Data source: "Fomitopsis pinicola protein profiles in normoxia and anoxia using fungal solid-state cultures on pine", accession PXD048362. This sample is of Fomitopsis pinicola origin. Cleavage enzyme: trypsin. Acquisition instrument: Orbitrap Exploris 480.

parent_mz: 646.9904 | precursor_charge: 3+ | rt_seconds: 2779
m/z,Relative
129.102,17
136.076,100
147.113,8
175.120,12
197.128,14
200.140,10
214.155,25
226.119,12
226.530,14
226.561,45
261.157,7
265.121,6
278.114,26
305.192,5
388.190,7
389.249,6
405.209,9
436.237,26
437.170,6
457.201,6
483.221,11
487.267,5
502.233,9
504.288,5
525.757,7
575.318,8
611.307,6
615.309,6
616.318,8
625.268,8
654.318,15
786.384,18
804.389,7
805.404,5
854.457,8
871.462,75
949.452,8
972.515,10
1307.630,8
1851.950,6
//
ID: QLYNIGDYTPQAADKNK
Certainty: very strong
Modified residues: none
Formula: C85H131N23O29
Cleavages seen: 9 of 16
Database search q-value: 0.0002
Peaks accounted for:
147.113: y1
261.157: y2
389.249: y3
575.318: y5
871.462: y8
436.237: y8++
972.515: y9
1307.630: y12
654.318: y12++
405.209: b3
804.389: b7
129.102: y1-H2O
388.190: b3-NH3
502.233: b4-NH3
615.309: b5-NH3
786.384: b7-H2O
949.452: b8-H2O
214.155: a2
226.119: internal PQ
265.121: internal YT
278.114: internal YN
437.170: internal GDYT
483.221: internal PQAAD
136.076: imm(Y)